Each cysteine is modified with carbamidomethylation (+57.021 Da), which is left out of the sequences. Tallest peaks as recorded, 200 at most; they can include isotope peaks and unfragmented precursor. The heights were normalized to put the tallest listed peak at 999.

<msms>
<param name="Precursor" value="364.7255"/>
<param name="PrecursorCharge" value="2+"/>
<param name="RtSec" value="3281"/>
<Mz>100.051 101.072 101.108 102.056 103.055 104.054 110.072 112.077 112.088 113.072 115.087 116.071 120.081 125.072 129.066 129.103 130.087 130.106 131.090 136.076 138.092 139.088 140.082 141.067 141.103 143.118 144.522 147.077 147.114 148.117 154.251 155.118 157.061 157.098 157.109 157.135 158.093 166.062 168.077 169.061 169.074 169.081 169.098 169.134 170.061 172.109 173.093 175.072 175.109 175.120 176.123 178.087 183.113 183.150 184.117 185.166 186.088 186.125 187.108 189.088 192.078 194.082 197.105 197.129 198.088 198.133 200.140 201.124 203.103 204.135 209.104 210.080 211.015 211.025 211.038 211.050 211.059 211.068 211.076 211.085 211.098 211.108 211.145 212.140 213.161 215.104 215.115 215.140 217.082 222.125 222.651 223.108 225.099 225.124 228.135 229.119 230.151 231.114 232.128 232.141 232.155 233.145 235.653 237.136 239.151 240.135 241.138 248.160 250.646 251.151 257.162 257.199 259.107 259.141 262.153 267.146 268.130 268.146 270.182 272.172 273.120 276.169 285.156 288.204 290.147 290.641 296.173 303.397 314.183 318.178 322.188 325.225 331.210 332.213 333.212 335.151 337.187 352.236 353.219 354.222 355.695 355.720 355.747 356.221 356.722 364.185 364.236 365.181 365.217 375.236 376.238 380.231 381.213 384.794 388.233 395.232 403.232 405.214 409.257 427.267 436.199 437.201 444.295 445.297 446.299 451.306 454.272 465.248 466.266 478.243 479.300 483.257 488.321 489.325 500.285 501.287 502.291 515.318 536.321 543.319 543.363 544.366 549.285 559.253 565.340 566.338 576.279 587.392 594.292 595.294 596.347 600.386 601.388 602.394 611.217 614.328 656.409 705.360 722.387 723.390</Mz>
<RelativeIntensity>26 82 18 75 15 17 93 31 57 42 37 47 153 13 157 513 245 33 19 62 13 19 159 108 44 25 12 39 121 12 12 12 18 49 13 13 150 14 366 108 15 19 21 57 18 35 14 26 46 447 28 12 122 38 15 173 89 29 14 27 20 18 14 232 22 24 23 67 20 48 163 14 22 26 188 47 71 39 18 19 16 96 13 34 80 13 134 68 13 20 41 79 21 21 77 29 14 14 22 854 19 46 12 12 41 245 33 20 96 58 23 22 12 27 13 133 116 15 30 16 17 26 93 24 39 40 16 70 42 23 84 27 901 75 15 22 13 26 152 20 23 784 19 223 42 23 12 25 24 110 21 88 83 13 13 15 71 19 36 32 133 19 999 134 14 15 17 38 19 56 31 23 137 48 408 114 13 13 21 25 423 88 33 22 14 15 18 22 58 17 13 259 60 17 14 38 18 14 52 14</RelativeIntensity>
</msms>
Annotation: 175.120 (y1 +R), 232.141 (y2 +G), 331.210 (y3 +V), 444.295 (y4 +L), 222.651 (y4^2), 543.363 (y5 +V), 600.386 (y6 +G), 186.088 (b2 +QG), 285.156 (b3 +V), 157.109 (y1-H2O), 215.115 (y2-NH3), 314.183 (y3-NH3), 427.267 (y4-NH3), 168.077 (b2-H2O), 169.061 (b2-NH3), 267.146 (b3-H2O), 268.130 (b3-NH3), 380.231 (b4-H2O), 381.213 (b4-NH3), 479.300 (b5-H2O), 536.321 (b6-H2O), 101.072 (a1), 158.093 (a2), 257.162 (a3), 355.720 (precursor-H2O^2), 129.103 (GV-CO internal), 157.098 (GV internal), 185.166 (VL-CO internal), 213.161 (VL internal), 270.182 (GVL internal), 112.088 (R-NH3 immonium), 130.106 (GV-CO internal+i), 169.081 (b2-H2O+i), 176.123 (y1+i), 233.145 (y2+i), 332.213 (y3+i), 356.221 (precursor-H2O^2+i), 356.722 (precursor-H2O^2+2i), 445.297 (y4+i), 446.299 (y4+2i), 544.366 (y5+i), 601.388 (y6+i), 602.394 (y6+2i)
Rank 1: QGVLVGR
Conf.: almost certain, 99%
Close rivals: nothing close
Monoisotopic mass: 727.4341 Da; Precursor mass error: +3.3 ppm; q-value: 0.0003; Protein: carboxylesterase (clt, Q9W2F4); Taxon: Drosophila melanogaster; Precursor neutral mass: 727.436 Da; Order not fixed by the main ion series: none
Probable second peptide in the scan: VEISSEKKPVKEFNGK (5+, m/z 364.61): 147.114 (y1), 204.135 (y2), 229.119 (b2), 318.178 (y3), 465.248 (y4), 594.292 (y5), 722.387 (y6)

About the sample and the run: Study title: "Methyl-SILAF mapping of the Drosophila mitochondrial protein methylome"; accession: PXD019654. Sample origin: Drosophila melanogaster. Protein cleavage by trypsin. Ions fragmented via HCD.